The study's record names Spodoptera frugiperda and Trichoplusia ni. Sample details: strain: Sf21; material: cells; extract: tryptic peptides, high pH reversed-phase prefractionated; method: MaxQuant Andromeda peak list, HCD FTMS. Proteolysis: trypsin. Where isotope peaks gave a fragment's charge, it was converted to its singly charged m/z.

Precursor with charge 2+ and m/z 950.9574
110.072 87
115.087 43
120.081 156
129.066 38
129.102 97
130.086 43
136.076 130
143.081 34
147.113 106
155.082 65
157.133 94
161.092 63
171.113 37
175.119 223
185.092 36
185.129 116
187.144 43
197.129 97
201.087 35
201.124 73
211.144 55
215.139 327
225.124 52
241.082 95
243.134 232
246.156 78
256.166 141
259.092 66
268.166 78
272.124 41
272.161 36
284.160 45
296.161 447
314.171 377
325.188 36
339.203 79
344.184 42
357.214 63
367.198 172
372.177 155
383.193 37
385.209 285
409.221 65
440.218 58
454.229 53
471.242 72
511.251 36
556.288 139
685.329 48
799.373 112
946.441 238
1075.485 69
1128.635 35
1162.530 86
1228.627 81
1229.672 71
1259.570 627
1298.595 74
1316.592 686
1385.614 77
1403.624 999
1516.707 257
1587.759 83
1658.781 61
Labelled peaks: 175.12 y1, 246.16 y2, 409.22 y3, 556.29 y4, 685.33 y5, 799.37 y6, 946.44 y7, 1075.49 y8, 1259.57 y10, 1316.59 y11, 1403.62 y12, 1516.71 y13, 1587.76 y14, 1658.78 y15, 243.13 b2, 314.17 b3, 385.21 b4, 1385.61 y12-H2O, 225.12 b2-H2O, 296.16 b3-H2O, 367.20 b4-H2O, 215.14 a2, 357.21 a4, 115.09 internal-AA-CO, 143.08 internal-AA, 155.08 internal-GP, 157.13 internal-IA-CO, 185.09 internal-PS, 185.13 internal-IA, 201.12 internal-LS, 256.17 internal-IAA, 272.16 internal-ALS, 120.08 imm. F, 136.08 imm. Y
ID: EIAALSGPSEFNEFYAR, probability 0.99
Modified residues: none | Explained intensity: 77% | Bonds covered: 14 of 16 | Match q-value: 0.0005 | Neutral mass: 1899.900 Da | Residues whose order the peaks leave open: E1-I2, P8-S9